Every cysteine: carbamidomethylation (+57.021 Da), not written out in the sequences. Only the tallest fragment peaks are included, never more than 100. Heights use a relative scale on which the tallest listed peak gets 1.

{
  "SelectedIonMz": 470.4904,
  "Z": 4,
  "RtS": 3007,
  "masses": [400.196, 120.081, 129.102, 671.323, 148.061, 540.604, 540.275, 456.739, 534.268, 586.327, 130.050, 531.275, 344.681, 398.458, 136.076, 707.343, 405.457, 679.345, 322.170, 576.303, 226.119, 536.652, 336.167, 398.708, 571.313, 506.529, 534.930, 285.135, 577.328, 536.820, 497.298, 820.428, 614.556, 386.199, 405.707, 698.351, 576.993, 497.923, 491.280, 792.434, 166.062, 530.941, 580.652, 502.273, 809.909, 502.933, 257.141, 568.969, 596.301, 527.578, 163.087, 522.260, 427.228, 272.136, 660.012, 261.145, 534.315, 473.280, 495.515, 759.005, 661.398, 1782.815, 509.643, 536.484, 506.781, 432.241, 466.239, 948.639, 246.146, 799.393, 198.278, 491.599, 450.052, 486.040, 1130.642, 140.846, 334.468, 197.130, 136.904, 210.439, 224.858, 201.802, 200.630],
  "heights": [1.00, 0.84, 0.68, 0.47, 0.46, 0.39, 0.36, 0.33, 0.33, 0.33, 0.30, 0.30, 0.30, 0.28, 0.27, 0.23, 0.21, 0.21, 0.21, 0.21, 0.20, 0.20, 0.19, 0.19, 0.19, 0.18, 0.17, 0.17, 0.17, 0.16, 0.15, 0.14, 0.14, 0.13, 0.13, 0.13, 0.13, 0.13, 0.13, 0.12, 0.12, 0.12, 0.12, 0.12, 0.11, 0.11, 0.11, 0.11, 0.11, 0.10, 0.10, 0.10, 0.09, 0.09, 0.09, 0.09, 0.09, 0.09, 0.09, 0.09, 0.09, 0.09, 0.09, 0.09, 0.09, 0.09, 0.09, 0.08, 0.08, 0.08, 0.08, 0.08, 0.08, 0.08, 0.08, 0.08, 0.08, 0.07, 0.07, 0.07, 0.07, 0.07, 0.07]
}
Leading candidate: DRVYHQLMGHRPQLE
P(correct): 99%
Chemical formula: C81H127N27O23S
Theoretical neutral mass: 1877.9319 Da
Precursor error: +0.3 ppm
Backbone bonds with an ion: 8 of 14
Order not fixed by the main ion series: D1-R2, V3-Y4, G9-Q13
Ion assignments: b6²⁺ = 400.196 | b5 = 671.323 | y1 = 148.061 | b13³⁺ M+1 = 540.604 | b13³⁺ = 540.275 | b7²⁺ = 456.739 | b4 = 534.268 | y1-H2O = 130.050 | imm. Y = 136.076 | b5²⁺ = 336.167 | b13²⁺ = 809.909 | y10-NH3²⁺ = 596.301 | b8²⁺ = 522.260 | b2 = 272.136 | y2 = 261.145 | prec-NH3⁴⁺ = 466.239 | b6 = 799.393

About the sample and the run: The sample was digested using Asp-N. Setup: Orbitrap Exploris 480, HCD.